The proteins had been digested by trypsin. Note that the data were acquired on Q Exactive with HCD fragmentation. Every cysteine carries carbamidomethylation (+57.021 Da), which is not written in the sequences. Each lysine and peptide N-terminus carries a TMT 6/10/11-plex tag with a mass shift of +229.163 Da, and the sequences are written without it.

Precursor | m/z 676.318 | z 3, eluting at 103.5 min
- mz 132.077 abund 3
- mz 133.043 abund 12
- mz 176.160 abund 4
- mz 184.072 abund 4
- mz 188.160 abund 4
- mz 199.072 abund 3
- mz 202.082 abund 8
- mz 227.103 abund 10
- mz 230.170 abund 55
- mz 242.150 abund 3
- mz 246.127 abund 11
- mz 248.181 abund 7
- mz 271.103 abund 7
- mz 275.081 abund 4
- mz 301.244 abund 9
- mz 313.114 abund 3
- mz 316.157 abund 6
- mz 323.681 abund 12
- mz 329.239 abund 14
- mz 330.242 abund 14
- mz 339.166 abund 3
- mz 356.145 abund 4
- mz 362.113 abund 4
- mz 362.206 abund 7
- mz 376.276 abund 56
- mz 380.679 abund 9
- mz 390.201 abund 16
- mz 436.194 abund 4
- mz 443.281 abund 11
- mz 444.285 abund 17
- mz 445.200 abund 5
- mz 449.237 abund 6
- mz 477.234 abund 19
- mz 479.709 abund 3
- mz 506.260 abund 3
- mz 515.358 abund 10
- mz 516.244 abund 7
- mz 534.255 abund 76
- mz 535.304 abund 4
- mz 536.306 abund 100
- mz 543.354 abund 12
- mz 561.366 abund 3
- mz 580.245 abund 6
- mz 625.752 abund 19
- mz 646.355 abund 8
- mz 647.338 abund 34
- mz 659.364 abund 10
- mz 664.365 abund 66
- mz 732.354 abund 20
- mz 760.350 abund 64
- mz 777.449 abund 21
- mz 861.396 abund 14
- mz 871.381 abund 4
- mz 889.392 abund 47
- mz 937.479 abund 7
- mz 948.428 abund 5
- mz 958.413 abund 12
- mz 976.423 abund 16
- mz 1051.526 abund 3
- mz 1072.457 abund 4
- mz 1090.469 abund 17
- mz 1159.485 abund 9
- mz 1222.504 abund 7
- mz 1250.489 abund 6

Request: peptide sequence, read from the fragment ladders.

At charge 3+, a precursor m/z of 676.318 gives a neutral mass of 2025.932 Da.

From a start of water plus a proton (19.018), the y ions read from the C-terminal end:
y1 376.276: +357.258 = K(+229.16)
y2 536.306: +160.030 = C(+57.02)
y3 664.365: +128.059 = Q
y4 777.449: +113.084 = L/I
y5 937.479: +160.030 = C(+57.02)
y6 1051.526: +114.047 = N
Spacing between the final y ion and MH+: 975.41 = an unread stretch

b fragments, read from the N-terminus, starting with one proton (1.007):
b1 390.201: +389.194 = C(+57.02) with the terminal +229.16
b2 477.234: +87.033 = S
b3 534.255: +57.021 = G
b5 760.350: +226.095 = tentatively E + P, order unknown
b6 889.392: +129.042 = E
b7 976.423: +87.031 = S
b8 1090.469: +114.046 = N
b9 1250.489: +160.020 = C(+57.02)

From these steps alone: CSG{226.095}ESNCLQCK. Each L may be isoleucine.

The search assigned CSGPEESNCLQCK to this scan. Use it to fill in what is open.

The gap of 226.095 is PE, calculated 226.095.
Total: 2025.932 Da calculated, 2025.932 Da from the precursor.

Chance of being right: 0.99
Interpreted peaks:
ion	m/z
y_2	536.306
b_3	534.255
y_3	664.365
b_5	760.350
y_1	376.276
intact tag	230.170
b_6	889.392
y_3-NH3	647.338
y_4	777.449
a_5	732.354
b_2	477.234
b_8	1090.469
b_7	976.423
b_1	390.201
a_6	861.396
immonium C(cam)	133.043
b_7-H2O	958.413
int. PE	227.103
int. SN	202.082
y_3-H2O	646.355
b_3-H2O	516.244
y_5	937.479
a_1	362.206
a_9	1222.504
b_9	1250.489
a_2	449.237
a_7	948.428
b_6-H2O	871.381
int. SNC	362.113
b_8-H2O	1072.457
int. SN-H2O	184.072
int. NC	275.081
int. PEE	356.145
int. LQ	242.150
a_3	506.260
y_6	1051.526